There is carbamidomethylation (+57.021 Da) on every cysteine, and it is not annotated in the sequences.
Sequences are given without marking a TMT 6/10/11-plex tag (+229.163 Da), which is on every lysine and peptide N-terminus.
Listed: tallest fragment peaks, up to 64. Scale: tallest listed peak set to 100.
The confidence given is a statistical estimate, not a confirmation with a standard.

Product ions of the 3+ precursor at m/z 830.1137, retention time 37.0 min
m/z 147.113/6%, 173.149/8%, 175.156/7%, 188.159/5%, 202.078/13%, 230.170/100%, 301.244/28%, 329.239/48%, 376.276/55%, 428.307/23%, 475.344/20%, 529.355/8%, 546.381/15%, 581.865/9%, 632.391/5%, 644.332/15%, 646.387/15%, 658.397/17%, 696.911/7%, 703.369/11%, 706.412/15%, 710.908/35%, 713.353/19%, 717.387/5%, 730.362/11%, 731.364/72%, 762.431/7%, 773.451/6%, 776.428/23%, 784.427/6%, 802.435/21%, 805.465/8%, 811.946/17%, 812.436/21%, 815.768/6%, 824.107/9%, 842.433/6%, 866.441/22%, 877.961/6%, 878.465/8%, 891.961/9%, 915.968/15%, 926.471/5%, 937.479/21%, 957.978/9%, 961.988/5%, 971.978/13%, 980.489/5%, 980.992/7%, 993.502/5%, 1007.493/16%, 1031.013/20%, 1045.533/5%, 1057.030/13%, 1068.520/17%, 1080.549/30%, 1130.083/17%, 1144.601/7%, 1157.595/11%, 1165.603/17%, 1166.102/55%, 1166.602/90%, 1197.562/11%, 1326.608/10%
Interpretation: VVTEFKEEMACCAVK
Match probability: 99%
Molecular formula: C100[13C]12H185N22[15N]3O31S3
Calculated monoisotopic mass: 2487.3144 Da
Intensity explained: 57%
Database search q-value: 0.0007
Precursor neutral mass: 2487.319 Da
Stretches of unproven order: none
Peak annotations:
376.276	y1
475.344	y2
546.381	y3
706.412	y4
866.441	y5
937.479	y6
1068.520	y7
1197.562	y8
1326.608	y9
842.433	y10++
915.968	y11++
980.489	y12++
1031.013	y13++
1080.549	y14++
329.239	b1
428.307	b2
529.355	b3
658.397	b4
805.465	b5
581.865	b6++
646.387	b7++
710.908	b8++
776.428	b9++
811.946	b10++
891.961	b11++
971.978	b12++
1007.493	b13++
1057.030	b14++
301.244	a1
824.107	parent-H2O+++
230.170	cleaved tag
980.992	y12++ isotope

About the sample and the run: The specimen is from Chryseobacterium sp. P567. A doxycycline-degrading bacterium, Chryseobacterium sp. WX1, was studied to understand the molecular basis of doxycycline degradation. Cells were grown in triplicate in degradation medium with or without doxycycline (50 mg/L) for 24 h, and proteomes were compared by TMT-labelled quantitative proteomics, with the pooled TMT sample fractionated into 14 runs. Digestion of the proteins employed trypsin. Tandem mass spectra were obtained on Orbitrap Exploris 480 by means of HCD fragmentation.